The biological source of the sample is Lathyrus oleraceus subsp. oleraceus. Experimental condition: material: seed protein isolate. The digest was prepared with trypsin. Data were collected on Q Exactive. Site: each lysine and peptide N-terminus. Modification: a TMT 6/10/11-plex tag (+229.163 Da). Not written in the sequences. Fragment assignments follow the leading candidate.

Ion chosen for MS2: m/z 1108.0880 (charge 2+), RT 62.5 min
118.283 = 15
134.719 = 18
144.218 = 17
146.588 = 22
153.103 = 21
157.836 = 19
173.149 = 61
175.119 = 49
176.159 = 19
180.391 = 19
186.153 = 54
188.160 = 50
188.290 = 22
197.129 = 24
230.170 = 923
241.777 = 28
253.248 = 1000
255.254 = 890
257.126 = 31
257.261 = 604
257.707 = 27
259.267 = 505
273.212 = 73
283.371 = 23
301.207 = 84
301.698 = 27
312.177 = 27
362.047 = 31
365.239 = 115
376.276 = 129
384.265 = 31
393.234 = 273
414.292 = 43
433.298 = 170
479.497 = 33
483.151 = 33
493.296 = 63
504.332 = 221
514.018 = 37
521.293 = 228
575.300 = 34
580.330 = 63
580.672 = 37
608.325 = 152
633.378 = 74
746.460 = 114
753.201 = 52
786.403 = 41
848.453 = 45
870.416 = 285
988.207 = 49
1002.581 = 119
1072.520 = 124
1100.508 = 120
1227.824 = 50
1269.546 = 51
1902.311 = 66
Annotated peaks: 230.170 -> whole tag | 870.416 -> b5 | 393.234 -> b1 | 521.293 -> b2 | 504.332 -> y3 | 433.298 -> y2 | 608.325 -> b3 | 376.276 -> y1 | 1072.520 -> a7 | 1100.508 -> b7 | 1002.581 -> y8 | 365.239 -> a1 | 746.460 -> y5 | 633.378 -> y4 | 580.330 -> a3 | 493.296 -> a2 | 257.126 -> internal GAQ
Peptide matches:
1. YQSFDTEIGAQIEAGK, confident
Modifications: only the fixed ones
Molecular formula: C93[13C]8H157N21[15N]2O32
Theoretical neutral mass: 2214.1574 Da
Error: +1.8 ppm
Intensity explained: 43%
Backbone bonds with an ion: 11 of 15
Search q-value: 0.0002
Protein match: Xylose isomerase (KIW84_040385, A0A9D4XA28)
Protein positions: 430-445
Measured neutral mass: 2214.161 Da